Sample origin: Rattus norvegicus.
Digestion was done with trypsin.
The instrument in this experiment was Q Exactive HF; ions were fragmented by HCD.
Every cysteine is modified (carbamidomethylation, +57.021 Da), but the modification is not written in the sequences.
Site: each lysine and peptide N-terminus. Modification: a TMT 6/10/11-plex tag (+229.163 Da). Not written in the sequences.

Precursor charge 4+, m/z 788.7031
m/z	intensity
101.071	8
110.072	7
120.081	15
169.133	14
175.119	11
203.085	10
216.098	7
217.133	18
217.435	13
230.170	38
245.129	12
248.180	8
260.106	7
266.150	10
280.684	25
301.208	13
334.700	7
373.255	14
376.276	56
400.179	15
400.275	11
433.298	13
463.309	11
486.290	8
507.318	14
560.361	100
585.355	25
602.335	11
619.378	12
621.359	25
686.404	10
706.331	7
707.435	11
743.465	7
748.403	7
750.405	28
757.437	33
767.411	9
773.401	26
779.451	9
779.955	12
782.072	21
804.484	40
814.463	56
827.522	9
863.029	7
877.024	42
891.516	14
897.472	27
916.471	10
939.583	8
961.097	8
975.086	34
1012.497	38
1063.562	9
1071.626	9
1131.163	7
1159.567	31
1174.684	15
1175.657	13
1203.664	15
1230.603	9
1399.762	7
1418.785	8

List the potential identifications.
AQGVTQPVSLANKPVPSQSPFPSK (prob. 0.90)

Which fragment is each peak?
imm(Q)	101.07
imm(F)	120.08
int. SQ	216.10
int. PF-28	217.13
intact tag	230.17
int. PF	245.13
y3(2+)	280.68
b1	301.21
y1	376.28
y2	463.31
b3	486.29
y3	560.36
b4	585.36
y9(2+)	602.34
b5	686.40
y4	707.44
y5	804.48
b6	814.46
b13(2+)	877.02
y6	891.52
b15(2+)	975.09
y16(2+)	1071.63
b18(2+)	1131.16
b19(2+)	1174.68
y9	1203.66
y11	1399.76